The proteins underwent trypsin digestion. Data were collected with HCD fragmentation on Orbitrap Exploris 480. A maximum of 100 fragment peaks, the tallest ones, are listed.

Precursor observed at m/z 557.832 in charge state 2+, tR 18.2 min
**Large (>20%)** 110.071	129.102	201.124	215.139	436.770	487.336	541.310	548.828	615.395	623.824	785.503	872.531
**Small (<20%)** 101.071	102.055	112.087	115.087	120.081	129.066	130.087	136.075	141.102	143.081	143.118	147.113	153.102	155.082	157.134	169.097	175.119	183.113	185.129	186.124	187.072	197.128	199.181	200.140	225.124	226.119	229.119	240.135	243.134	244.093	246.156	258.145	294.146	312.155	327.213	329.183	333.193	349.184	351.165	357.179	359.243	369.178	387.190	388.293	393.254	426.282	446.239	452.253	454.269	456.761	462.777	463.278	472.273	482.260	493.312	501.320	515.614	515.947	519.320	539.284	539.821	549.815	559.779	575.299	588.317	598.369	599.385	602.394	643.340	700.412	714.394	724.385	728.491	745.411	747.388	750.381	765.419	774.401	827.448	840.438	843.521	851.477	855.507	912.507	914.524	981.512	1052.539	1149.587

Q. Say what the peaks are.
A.
175.119  y1+
246.156  y2+
359.243  y3+
487.336  y4+
615.395  y5+
785.503  y7+
393.254  y7++
872.531  y8+
436.770  y8++
493.312  y9++
243.134  b2+
387.190  b4+
598.369  y5-NH3+
855.507  y8-NH3+
225.124  b2-H2O+
312.155  b3-H2O+
369.178  b4-H2O+
482.260  b5-H2O+
102.055  a1+
215.139  a2+
548.828  prec-H2O++
157.134  int. LA-CO
183.113  int. LS-H2O
185.129  int. LA
201.124  int. LS
240.135  int. LSG-H2O
258.145  int. LSG
101.071  imm Q
112.087  imm R-NH3

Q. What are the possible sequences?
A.
1. ELSGIQKLAR: 0.99

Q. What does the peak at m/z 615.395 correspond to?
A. m/z: 615.395 | Ion: y5+ | Description: the last 5 residues (QKLAR), charge 1+

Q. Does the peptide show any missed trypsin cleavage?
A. The peptide has 1, after K7.